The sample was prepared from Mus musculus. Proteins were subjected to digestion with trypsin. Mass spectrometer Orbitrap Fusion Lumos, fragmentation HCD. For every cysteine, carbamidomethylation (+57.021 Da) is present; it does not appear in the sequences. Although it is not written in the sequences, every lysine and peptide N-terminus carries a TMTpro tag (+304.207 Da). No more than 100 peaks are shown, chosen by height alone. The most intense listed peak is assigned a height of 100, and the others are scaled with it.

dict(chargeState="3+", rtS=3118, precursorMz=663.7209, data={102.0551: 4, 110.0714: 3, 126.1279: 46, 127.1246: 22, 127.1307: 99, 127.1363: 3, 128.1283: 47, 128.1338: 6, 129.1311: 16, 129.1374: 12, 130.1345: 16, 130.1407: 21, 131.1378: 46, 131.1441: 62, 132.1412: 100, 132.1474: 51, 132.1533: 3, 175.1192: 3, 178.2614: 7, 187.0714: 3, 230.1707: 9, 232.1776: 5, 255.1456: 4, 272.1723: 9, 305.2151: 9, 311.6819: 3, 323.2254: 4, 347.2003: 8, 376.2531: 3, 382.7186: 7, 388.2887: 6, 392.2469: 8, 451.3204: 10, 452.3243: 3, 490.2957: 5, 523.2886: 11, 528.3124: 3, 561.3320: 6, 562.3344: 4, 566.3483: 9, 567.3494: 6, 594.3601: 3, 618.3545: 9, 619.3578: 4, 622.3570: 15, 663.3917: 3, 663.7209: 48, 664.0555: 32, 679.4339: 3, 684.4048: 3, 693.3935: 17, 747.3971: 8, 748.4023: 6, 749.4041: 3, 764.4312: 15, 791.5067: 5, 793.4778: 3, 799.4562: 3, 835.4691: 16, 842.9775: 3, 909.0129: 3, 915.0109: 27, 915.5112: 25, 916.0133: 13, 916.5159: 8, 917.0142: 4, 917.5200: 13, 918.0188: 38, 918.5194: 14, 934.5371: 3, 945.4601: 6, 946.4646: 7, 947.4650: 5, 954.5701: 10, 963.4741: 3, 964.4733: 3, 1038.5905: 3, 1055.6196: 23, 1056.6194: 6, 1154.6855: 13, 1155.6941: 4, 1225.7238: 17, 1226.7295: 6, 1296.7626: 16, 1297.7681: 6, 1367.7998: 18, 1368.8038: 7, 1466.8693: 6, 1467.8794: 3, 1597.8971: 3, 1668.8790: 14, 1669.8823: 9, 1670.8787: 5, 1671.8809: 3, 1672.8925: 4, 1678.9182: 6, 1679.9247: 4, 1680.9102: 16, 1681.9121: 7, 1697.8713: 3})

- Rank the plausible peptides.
  SMVAAAVTYSKPR
Conf.: firm, 99%

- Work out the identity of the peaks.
  175.12 y1, 272.17 y2, 791.51 y4, 954.57 y5, 1055.62 y6, 528.31 y6^2, 1154.69 y7, 1225.72 y8, 1296.76 y9, 1367.80 y10, 684.40 y10^2, 1466.87 y11, 1597.90 y12, 799.46 y12^2, 392.25 b1, 523.29 b2, 622.36 b3, 693.39 b4, 764.43 b5, 835.47 b6, 934.54 b7, 255.15 y2-NH3, 1038.59 y6-NH3, 594.36 a3, 663.72 precursor^3, 305.22 intact tag, 126.13 tag reporter, 127.12 tag reporter, 127.13 tag reporter, 127.14 tag reporter, 128.13 tag reporter, 128.13 tag reporter, 129.13 tag reporter, 129.14 tag reporter, 130.13 tag reporter, 130.14 tag reporter, 131.14 tag reporter, 131.14 tag reporter, 132.14 tag reporter, 132.15 tag reporter, 132.15 tag reporter, 664.06 precursor^3 M+1, 1056.62 y6 M+1, 1155.69 y7 M+1, 1226.73 y8 M+1, 1297.77 y9 M+1, 1368.80 y10 M+1, 1467.88 y11 M+1

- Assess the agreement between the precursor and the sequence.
  Against the calculated m/z of 663.7197, the error is +1.7 ppm.

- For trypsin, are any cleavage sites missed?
  The peptide contains none.

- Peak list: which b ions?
  b1, b2, b3, b4, b5, b6 and b7.

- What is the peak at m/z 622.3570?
  The signal at m/z 622.3570 corresponds to b3, namely the first 3 residues (SMV), charge 1+.